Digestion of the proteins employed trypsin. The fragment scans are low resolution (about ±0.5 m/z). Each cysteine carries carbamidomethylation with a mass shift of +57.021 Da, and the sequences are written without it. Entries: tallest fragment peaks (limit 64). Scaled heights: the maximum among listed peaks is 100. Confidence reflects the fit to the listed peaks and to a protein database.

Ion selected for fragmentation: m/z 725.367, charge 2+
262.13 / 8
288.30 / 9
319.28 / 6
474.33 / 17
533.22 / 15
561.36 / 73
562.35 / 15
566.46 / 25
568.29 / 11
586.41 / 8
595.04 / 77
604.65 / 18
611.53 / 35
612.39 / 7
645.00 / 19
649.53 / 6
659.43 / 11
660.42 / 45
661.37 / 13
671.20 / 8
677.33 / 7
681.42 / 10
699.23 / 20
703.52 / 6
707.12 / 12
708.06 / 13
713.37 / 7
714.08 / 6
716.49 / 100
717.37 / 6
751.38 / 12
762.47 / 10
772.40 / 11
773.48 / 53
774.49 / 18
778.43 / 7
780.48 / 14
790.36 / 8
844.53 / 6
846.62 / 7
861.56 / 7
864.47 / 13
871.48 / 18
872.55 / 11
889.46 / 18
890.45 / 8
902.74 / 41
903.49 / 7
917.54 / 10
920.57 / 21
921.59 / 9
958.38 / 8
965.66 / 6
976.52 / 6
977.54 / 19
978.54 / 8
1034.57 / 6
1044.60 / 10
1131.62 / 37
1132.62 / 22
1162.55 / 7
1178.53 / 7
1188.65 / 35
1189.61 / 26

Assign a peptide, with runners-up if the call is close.
#1 CTGPGGFIVSWIR, probability 99%

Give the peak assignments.
262.13 -> b2+, 288.30 -> y2+, 319.28 -> b3+, 474.33 -> y3+, 561.36 -> y4+, 562.35 -> y4+ isotope, 566.46 -> y10++, 595.04 -> y11++, 660.42 -> y5+, 661.37 -> y5+ isotope, 677.33 -> b7+, 716.49 -> prec-H2O++, 772.40 -> b8-H2O+, 773.48 -> y6+, 774.49 -> y6+ isotope, 790.36 -> b8+, 871.48 -> b9-H2O+, 872.55 -> b9-H2O+ isotope, 889.46 -> b9+, 890.45 -> b9+ isotope, 903.49 -> y7-NH3+, 920.57 -> y7+, 921.59 -> y7+ isotope, 958.38 -> b10-H2O+, 976.52 -> b10+, 977.54 -> y8+, 978.54 -> y8+ isotope, 1034.57 -> y9+, 1131.62 -> y10+, 1132.62 -> y10+ isotope, 1162.55 -> b11+, 1188.65 -> y11+, 1189.61 -> y11+ isotope